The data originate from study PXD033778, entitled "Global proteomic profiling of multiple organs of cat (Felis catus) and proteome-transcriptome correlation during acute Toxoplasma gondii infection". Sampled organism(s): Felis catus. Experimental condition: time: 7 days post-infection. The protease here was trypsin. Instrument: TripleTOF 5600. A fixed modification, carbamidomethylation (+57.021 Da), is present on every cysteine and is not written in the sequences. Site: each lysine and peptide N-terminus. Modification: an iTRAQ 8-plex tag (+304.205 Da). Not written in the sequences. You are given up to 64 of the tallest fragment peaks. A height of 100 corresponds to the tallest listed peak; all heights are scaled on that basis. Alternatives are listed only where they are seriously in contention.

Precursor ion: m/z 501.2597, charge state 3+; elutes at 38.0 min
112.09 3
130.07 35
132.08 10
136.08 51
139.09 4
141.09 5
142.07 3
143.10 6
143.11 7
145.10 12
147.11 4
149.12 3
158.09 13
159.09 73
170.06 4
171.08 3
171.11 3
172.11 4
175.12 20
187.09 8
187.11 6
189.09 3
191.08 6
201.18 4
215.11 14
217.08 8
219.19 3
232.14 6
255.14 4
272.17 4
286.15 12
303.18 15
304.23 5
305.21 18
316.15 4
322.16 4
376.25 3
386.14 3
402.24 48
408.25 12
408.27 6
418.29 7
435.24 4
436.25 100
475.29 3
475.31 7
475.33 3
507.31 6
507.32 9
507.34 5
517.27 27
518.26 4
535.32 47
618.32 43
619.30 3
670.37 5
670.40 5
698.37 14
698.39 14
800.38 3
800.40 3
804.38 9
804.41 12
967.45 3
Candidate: MVYWTDVAGR
Posterior probability: 0.99
Chemical formula: C61[13C]7H104N17[15N]O18S | Theoretical neutral mass: 1500.7702 Da | Mass error: -8.6 ppm | Explained intensity: 70% | Cleavages seen: 9 of 9 | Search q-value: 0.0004 | Protein's organism: Felis catus | Stretches of unproven order: none
Fragment matches:
112.09 3 imm(R-17)
130.07 35 unassigned
132.08 10 unassigned
136.08 51 imm(Y)
139.09 4 unassigned
141.09 5 unassigned
142.07 3 unassigned
143.10 6 unassigned
143.11 7 unassigned
145.10 12 unassigned
147.11 4 unassigned
149.12 3 unassigned
158.09 13 y1-17
159.09 73 imm(W)
170.06 4 unassigned
171.08 3 unassigned
171.11 3 int. VA
172.11 4 unassigned
175.12 20 y1
187.09 8 unassigned
187.11 6 unassigned
189.09 3 int. TD-28
191.08 6 unassigned
201.18 4 unassigned
215.11 14 y2-17
217.08 8 int. TD
219.19 3 unassigned
232.14 6 y2
255.14 4 unassigned
272.17 4 unassigned
286.15 12 y3-17
303.18 15 y3
304.23 5 unassigned
305.21 18 intact tag
316.15 4 unassigned
322.16 4 unassigned
376.25 3 unassigned
386.14 3 unassigned
402.24 48 y4
408.25 12 a1
408.27 6 unassigned
418.29 7 unassigned
435.24 4 unassigned
436.25 100 b1
475.29 3 unassigned
475.31 7 unassigned
475.33 3 unassigned
507.31 6 unassigned
507.32 9 a2
507.34 5 unassigned
517.27 27 y5
518.26 4 unassigned
535.32 47 b2
618.32 43 y6
619.30 3 unassigned
670.37 5 unassigned
670.40 5 a3
698.37 14 unassigned
698.39 14 b3
800.38 3 unassigned
800.40 3 unassigned
804.38 9 unassigned
804.41 12 y7
967.45 3 y8